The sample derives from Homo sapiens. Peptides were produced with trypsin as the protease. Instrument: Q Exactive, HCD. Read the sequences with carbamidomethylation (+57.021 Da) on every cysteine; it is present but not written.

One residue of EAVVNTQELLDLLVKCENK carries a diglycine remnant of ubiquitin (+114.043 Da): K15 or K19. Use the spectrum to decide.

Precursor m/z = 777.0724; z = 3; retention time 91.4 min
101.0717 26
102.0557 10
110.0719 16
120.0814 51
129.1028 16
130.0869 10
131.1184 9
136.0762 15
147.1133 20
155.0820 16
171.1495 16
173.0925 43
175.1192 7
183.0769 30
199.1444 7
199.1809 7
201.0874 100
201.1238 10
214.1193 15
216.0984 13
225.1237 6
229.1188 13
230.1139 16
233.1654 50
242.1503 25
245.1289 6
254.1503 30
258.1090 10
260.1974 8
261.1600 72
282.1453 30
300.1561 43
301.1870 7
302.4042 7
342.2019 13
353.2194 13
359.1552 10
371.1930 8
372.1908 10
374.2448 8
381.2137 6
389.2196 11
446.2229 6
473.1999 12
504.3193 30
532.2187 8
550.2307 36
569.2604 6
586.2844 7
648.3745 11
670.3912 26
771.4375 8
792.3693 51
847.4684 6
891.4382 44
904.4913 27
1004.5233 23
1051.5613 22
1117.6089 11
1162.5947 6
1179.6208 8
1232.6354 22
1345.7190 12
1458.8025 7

The signal assigned to y(1)+ at 147.1133 and y(4)+ at 550.2307 is compatible with K15 and not with K19. K15 carries the modification: EAVVNTQELLDLLVK[GG]CENK.

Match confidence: 0.99
Identified fragments: imm Q at 101.0717, a(1)+ at 102.0557, y(1)-H2O+ at 129.1028, y(1)-NH3+ at 130.0869, y(1)+ at 147.1133, int VV-CO at 171.1495, a(2)+ at 173.0925, b(2)-H2O+ at 183.0769, int VV at 199.1444, b(2)+ at 201.0874, int LD-CO at 201.1238, int VN at 214.1193, int NT at 216.0984, int LD at 229.1188, int TQ at 230.1139, int QE at 258.1090, y(2)+ at 261.1600, b(3)-H2O+ at 282.1453, b(3)+ at 300.1561, int LLD at 342.2019, int TQE at 359.1552, int QEL at 371.1930, y(3)-H2O+ at 372.1908, b(4)-H2O+ at 381.2137, y(6)++ at 446.2229, int NTQE at 473.1999, y(4)-H2O+ at 532.2187, y(4)+ at 550.2307, y(5)+ at 792.3693, y(6)+ at 891.4382, y(7)+ at 1004.5233, y(8)+ at 1117.6089, y(9)+ at 1232.6354, y(10)+ at 1345.7190, y(11)+ at 1458.8025